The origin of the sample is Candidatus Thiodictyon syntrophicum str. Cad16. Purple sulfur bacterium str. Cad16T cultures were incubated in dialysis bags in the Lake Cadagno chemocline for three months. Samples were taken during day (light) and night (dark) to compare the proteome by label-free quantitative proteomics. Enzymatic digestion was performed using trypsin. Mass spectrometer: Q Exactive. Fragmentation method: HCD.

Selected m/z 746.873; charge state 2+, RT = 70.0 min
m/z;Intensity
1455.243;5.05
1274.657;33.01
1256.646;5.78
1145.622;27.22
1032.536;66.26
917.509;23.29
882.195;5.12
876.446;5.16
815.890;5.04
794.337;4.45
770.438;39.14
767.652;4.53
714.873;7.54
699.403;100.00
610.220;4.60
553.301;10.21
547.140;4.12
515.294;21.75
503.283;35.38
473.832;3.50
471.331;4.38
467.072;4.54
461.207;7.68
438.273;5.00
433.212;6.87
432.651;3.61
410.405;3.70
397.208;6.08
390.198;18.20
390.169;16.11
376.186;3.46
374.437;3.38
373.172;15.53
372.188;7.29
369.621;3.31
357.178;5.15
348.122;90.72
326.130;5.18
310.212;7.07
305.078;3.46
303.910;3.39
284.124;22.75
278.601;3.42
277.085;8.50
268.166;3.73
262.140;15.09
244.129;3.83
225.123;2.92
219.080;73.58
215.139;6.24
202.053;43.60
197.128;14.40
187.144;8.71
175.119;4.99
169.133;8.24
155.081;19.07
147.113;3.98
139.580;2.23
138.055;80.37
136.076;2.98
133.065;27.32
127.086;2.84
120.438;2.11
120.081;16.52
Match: AM[Oxidation]EIDFAPVLQDK
Estimated confidence: 0.99
Monoisotopic mass: 1491.7279 Da
Matched intensity: 72%
Bond coverage: 10 of 12
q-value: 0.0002
Order taken from the database: A1-M2, P8-V9
Peaks accounted for: [(120.081, "imm. F"), (147.113, "y1"), (155.081, "b2-64"), (169.133, "PV-28 internal"), (197.128, "PV internal"), (219.080, "b2"), (244.129, "y2-18"), (262.140, "y2"), (268.166, "APV internal"), (277.085, "M[Oxidation]E internal"), (284.124, "b3-64"), (310.212, "PVL internal"), (348.122, "b3"), (357.178, "LQD internal"), (372.188, "y3-18"), (373.172, "y3-17"), (376.186, "IDF internal"), (390.169, "M[Oxidation]EI internal"), (390.198, "y3"), (397.208, "b4-64"), (433.212, "a4"), (438.273, "PVLQ internal"), (461.207, "b4"), (503.283, "y4"), (553.301, "PVLQD internal"), (699.403, "y6"), (714.873, "precursor-64^2"), (770.438, "y7"), (794.337, "b7"), (917.509, "y8"), (1032.536, "y9"), (1145.622, "y10"), (1256.646, "y11-18"), (1274.657, "y11")]